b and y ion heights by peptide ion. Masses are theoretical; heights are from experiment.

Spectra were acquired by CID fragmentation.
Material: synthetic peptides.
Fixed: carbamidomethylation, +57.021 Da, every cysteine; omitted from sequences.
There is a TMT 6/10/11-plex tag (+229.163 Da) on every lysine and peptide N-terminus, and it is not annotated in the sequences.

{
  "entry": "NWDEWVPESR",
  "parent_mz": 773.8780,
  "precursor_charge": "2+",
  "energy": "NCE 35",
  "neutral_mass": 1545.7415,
  "Mz": [262.1510, 344.2131, 488.2463, 530.2924, 587.3148, 645.3194, 902.4366, 960.4413, 1017.4636, 1059.5098, 1203.5430, 1285.6051, 1372.6371],
  "relInt": [26, 12, 27, 6, 9, 100, 73, 35, 11, 62, 13, 30, 3],
  "assignment": ["y2", "b1", "y4", "b2", "y5", "b3", "y7", "b5", "y8", "b6", "y9", "b8", "b9"]
}

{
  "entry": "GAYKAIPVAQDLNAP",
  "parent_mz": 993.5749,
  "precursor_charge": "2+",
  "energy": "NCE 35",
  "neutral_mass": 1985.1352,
  "Mz": [529.2617, 580.3656, 629.8998, 657.3203, 665.4184, 728.3574, 729.4477, 786.9611, 827.4258, 843.5032, 850.4827, 878.5500, 900.5247, 924.4785, 936.0432, 949.5871, 1062.6711, 1159.7240, 1258.7924, 1329.8295, 1457.8881],
  "relInt": [3, 3, 1, 1, 2, 2, 4, 18, 5, 10, 3, 11, 27, 5, 100, 14, 17, 9, 3, 2, 2],
  "assignment": ["y5", "b7²⁺", "b8²⁺", "y6", "b9²⁺", "y7", "b10²⁺", "b11²⁺", "y8", "b12²⁺", "y14²⁺", "b4", "b13²⁺", "y9", "b14²⁺", "b5", "b6", "b7", "b8", "b9", "b10"]
}

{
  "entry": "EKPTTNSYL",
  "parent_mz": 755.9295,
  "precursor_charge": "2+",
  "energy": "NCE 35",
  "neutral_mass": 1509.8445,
  "Mz": [295.1652, 359.2128, 457.7892, 496.2402, 508.3130, 565.3345, 597.2878, 608.8505, 690.3822, 698.3356, 716.4707, 795.3883, 914.5712, 1015.6188, 1129.6617, 1152.6462, 1216.6937],
  "relInt": [1, 12, 5, 1, 9, 48, 2, 100, 87, 1, 20, 9, 3, 3, 3, 7, 2],
  "assignment": ["y2", "b1", "b4²⁺", "y4", "b5²⁺", "b6²⁺", "y5", "b7²⁺", "b8²⁺", "y6", "b2", "y7", "b4", "b5", "b6", "y8", "b7"]
}